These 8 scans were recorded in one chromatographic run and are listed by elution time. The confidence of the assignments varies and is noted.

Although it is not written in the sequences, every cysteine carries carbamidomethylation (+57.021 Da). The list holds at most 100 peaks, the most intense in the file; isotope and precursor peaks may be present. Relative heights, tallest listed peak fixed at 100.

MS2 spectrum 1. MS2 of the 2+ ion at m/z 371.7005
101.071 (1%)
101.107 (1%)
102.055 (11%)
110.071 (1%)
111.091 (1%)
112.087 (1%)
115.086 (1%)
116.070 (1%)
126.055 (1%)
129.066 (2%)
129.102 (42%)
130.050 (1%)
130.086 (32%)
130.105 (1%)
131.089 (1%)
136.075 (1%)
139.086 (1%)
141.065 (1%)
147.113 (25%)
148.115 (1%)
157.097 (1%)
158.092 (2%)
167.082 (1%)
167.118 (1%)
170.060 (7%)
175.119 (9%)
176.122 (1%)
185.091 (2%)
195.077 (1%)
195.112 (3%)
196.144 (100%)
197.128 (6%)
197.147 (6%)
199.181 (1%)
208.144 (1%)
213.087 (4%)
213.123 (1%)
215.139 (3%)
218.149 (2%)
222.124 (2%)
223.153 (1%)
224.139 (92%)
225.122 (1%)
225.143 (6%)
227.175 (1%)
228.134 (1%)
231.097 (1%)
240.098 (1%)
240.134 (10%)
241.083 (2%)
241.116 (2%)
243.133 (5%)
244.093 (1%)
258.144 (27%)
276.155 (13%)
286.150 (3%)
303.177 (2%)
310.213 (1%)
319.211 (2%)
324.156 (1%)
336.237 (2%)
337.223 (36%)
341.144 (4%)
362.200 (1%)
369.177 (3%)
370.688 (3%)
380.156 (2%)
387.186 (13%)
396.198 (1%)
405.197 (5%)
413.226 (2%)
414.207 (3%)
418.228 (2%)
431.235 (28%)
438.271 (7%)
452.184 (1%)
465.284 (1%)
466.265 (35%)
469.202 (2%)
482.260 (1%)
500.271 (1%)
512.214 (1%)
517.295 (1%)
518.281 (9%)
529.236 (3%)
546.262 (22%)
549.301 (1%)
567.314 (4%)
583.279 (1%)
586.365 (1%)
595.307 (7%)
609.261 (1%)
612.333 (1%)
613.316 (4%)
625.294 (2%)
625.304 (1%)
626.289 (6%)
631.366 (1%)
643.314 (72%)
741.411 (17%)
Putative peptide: no reliable match

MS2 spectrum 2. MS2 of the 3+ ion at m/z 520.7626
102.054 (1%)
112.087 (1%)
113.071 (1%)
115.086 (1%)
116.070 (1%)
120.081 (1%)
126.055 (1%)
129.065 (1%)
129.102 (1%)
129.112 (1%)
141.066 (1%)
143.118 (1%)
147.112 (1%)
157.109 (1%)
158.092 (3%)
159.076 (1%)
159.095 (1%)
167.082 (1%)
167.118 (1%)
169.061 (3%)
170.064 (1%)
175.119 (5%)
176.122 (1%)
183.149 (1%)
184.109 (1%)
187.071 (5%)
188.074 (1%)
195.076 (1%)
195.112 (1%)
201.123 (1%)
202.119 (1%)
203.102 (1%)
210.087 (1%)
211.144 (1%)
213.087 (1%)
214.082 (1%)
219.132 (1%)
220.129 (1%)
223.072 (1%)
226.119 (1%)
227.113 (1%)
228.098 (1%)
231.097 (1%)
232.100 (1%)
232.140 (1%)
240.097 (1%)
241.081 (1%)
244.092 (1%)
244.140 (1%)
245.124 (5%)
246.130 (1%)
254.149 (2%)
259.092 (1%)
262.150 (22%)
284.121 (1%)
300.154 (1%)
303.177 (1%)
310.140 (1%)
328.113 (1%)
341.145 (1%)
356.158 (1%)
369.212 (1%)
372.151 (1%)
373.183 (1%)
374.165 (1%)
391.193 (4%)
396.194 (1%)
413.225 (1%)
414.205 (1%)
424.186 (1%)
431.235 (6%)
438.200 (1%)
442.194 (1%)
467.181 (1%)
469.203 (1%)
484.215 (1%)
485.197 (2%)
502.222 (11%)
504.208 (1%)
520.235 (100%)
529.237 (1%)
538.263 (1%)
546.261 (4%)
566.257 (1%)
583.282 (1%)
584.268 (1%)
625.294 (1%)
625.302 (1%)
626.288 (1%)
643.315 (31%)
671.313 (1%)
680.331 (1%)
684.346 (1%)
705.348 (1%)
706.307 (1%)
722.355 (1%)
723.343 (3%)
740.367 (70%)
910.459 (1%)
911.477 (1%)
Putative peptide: not identified

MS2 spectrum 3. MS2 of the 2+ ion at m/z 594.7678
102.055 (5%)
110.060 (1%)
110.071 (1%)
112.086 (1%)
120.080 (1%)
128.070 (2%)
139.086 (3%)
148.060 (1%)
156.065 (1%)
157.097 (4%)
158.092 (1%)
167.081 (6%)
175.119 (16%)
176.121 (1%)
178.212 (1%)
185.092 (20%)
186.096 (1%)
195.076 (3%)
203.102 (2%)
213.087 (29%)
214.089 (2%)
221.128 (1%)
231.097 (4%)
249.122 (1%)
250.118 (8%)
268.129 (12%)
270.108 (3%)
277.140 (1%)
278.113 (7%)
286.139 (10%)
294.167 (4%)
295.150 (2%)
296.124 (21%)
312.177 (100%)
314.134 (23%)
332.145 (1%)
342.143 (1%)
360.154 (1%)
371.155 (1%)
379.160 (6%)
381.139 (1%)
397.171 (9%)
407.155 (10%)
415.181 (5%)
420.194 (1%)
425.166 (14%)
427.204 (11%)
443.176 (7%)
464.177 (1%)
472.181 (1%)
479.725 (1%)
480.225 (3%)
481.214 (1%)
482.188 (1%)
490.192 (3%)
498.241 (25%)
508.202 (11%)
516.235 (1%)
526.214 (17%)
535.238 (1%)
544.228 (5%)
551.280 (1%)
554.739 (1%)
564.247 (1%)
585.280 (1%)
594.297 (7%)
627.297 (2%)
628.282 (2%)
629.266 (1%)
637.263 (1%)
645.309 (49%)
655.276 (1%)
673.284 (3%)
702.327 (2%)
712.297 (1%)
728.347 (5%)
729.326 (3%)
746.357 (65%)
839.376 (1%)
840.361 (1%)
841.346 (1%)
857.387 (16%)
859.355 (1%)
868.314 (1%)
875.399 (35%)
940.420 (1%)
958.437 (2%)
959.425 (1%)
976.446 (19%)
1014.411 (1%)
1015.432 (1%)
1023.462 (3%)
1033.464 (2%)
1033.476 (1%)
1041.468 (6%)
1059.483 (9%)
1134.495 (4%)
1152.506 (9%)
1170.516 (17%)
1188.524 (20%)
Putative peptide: unidentified

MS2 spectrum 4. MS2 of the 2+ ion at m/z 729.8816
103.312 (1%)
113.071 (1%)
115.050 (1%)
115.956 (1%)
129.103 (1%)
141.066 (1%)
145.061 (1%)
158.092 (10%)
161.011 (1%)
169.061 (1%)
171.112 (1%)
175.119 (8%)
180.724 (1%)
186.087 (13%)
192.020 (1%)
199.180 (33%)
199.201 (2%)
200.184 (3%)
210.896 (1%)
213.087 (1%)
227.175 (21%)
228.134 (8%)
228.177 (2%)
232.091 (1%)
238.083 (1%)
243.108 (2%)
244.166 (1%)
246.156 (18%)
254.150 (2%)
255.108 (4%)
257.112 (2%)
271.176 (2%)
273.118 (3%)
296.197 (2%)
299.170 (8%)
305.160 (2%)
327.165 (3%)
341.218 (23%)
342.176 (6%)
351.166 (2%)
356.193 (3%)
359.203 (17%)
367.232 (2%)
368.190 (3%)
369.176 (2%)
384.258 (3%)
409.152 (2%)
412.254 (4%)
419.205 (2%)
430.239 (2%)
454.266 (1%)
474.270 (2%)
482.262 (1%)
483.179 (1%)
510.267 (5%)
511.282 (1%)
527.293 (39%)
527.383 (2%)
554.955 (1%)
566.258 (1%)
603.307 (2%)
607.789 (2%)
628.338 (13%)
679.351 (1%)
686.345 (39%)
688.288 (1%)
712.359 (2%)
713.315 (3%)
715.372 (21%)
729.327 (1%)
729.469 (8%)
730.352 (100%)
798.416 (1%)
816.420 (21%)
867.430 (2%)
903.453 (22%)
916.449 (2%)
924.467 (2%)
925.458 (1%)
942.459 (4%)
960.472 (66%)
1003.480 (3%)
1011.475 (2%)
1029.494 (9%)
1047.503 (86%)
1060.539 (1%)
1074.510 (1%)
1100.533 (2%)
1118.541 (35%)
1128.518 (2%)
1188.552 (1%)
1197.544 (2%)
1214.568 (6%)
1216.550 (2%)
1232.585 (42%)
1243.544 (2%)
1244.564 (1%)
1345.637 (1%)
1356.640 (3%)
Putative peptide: no peptide assigned

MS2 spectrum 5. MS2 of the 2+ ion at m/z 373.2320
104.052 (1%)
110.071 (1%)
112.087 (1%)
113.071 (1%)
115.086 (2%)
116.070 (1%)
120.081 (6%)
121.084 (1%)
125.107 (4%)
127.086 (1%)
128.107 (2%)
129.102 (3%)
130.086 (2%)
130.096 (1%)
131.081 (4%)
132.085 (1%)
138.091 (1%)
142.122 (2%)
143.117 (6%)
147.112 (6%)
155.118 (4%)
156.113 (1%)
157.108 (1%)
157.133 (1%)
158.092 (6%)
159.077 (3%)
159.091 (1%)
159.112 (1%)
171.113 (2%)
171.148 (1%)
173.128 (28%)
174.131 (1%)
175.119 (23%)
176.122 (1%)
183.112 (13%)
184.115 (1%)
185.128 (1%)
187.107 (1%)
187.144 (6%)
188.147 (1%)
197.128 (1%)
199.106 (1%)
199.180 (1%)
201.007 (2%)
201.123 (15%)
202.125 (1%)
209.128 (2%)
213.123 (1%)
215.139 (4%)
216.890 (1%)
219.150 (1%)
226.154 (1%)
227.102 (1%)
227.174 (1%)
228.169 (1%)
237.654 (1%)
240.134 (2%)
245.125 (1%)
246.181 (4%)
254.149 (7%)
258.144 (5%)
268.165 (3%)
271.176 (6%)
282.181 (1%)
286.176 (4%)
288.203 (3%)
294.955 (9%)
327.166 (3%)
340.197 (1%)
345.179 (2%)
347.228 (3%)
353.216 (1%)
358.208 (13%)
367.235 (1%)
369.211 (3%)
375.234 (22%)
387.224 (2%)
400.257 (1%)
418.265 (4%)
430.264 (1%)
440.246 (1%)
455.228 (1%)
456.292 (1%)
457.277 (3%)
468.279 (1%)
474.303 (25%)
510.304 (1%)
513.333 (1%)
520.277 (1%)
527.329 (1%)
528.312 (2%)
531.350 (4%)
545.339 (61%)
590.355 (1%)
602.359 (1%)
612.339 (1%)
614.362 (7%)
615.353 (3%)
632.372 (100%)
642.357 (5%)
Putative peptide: LSAVSLR
Estimated confidence: 95%
Calculated mass: 744.4494 Da | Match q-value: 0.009 | Stretches of unproven order: none
Explained peaks:
| m/z | ion |
|---|---|
| 175.119 | y1 |
| 288.203 | y2 |
| 375.234 | y3 |
| 474.303 | y4 |
| 237.654 | y4^2 |
| 545.339 | y5 |
| 632.372 | y6 |
| 201.123 | b2 |
| 157.108 | y1-H2O |
| 158.092 | y1-NH3 |
| 271.176 | y2-NH3 |
| 358.208 | y3-NH3 |
| 456.292 | y4-H2O |
| 457.277 | y4-NH3 |
| 527.329 | y5-H2O |
| 528.312 | y5-NH3 |
| 614.362 | y6-H2O |
| 183.112 | b2-H2O |
| 254.149 | b3-H2O |
| 353.216 | b4-H2O |
| 440.246 | b5-H2O |
| 173.128 | a2 |
| 131.081 | internal SA-CO |
| 143.117 | internal AV-CO |
| 159.077 | internal SA |
| 159.112 | internal VS-CO |
| 171.113 | internal AV |
| 187.107 | internal VS |
| 240.134 | internal SAV-H2O |
| 258.144 | internal SAV |
| 345.179 | internal SAVS |
| 112.087 | imm(R-NH3) |
| 132.085 | internal SA-CO iso1 |
| 174.131 | a2 iso1 |
| 176.122 | y1 iso1 |
| 184.115 | b2-H2O iso1 |
| 202.125 | b2 iso1 |

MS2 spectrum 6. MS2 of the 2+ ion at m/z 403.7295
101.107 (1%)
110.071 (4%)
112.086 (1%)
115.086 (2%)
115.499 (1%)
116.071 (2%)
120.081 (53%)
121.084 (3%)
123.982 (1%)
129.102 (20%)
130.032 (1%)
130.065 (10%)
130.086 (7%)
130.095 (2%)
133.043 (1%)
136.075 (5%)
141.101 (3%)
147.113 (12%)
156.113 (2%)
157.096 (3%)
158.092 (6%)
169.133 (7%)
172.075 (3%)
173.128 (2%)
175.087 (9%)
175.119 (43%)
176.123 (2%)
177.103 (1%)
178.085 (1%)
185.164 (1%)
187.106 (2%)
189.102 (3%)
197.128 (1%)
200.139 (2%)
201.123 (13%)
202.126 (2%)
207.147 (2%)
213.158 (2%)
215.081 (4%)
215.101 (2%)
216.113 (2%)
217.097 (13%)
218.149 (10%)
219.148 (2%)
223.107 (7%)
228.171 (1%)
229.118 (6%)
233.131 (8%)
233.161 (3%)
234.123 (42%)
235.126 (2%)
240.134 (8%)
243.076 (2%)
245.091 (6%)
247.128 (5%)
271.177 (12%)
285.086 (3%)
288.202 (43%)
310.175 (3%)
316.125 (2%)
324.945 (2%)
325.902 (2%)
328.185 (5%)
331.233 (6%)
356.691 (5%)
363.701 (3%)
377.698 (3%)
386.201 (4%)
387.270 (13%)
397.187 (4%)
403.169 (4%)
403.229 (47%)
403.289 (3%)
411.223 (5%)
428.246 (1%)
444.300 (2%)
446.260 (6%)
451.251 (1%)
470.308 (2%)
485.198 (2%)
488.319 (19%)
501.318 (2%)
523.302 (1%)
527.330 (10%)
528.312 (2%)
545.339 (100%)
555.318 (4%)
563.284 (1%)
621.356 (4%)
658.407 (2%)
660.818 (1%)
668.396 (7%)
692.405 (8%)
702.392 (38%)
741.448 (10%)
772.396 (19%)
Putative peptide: NFGTVLR
Estimated confidence: 98%
Calculated mass: 805.4446 Da | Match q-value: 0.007 | Stretches of unproven order: none
Explained peaks:
| m/z | ion |
|---|---|
| 175.119 | y1 |
| 288.202 | y2 |
| 387.270 | y3 |
| 488.319 | y4 |
| 545.339 | y5 |
| 692.405 | y6 |
| 158.092 | y1-NH3 |
| 271.177 | y2-NH3 |
| 470.308 | y4-H2O |
| 527.330 | y5-H2O |
| 528.312 | y5-NH3 |
| 245.091 | b2-NH3 |
| 234.123 | a2 |
| 173.128 | internal TV-CO |
| 185.164 | internal VL-CO |
| 201.123 | internal TV |
| 213.158 | internal VL |
| 112.086 | imm(R-NH3) |
| 120.081 | imm(F) |
| 121.084 | imm(F) iso1 |
| 176.123 | y1 iso1 |
| 202.126 | internal TV iso1 |
| 235.126 | a2 iso1 |

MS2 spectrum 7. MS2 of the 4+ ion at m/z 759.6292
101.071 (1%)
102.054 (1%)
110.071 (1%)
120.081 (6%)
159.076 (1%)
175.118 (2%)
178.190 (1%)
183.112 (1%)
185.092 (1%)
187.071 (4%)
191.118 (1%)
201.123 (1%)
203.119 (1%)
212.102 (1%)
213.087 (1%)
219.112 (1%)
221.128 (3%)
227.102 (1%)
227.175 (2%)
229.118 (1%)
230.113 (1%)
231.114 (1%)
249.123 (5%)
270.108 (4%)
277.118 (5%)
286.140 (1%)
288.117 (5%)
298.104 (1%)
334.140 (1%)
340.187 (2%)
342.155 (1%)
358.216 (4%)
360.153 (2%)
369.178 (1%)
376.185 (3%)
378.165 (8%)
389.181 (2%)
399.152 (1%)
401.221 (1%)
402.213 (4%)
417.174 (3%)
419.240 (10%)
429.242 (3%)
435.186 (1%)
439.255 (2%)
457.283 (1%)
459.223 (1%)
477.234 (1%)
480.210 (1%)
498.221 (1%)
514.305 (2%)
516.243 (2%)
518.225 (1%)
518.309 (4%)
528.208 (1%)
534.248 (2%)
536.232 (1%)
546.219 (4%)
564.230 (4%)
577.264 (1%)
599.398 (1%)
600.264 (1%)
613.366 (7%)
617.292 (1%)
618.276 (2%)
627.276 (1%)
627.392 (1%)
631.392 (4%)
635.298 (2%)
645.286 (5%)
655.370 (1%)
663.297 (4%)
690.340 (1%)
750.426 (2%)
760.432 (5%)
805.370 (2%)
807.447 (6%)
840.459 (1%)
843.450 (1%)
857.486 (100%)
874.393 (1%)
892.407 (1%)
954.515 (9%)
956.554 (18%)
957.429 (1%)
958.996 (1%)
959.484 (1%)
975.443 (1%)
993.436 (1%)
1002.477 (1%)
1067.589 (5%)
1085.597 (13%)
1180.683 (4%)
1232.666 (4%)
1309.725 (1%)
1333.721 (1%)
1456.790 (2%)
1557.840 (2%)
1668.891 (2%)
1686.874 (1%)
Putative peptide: no confident match
A peptide near this m/z would explain some peaks: GETFEVPEIVPFR (2+, m/z 760.39): y1 175.118, b2 187.071, b3 288.117, y3 419.240, b4 435.186, y4 518.309, b5 564.230, y5 631.392, b6 663.297, y6 760.432, y7 857.486, y8 956.554, b9 1002.477, y9 1085.597, y10 1232.666, y11 1333.721

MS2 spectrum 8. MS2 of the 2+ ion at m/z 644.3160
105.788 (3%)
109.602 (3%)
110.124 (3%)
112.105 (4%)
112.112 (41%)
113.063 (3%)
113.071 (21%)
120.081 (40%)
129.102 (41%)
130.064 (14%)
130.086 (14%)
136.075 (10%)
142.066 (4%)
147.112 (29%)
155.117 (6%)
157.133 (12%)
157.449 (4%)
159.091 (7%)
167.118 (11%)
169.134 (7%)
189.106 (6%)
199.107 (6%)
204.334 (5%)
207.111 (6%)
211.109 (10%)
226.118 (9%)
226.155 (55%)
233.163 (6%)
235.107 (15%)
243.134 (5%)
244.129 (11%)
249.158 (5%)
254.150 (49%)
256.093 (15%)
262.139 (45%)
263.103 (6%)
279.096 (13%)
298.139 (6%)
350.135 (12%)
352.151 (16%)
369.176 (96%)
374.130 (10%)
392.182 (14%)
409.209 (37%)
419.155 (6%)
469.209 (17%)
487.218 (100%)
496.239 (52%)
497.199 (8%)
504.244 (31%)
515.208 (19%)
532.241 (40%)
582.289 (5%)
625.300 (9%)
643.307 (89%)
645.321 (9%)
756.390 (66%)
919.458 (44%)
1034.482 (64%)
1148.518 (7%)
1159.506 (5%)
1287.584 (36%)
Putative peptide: no reliable match

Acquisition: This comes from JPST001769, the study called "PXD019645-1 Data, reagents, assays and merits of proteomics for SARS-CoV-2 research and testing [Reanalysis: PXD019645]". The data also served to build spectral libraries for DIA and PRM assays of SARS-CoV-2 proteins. enzyme=trypsin. Instrument = Orbitrap Fusion Lumos.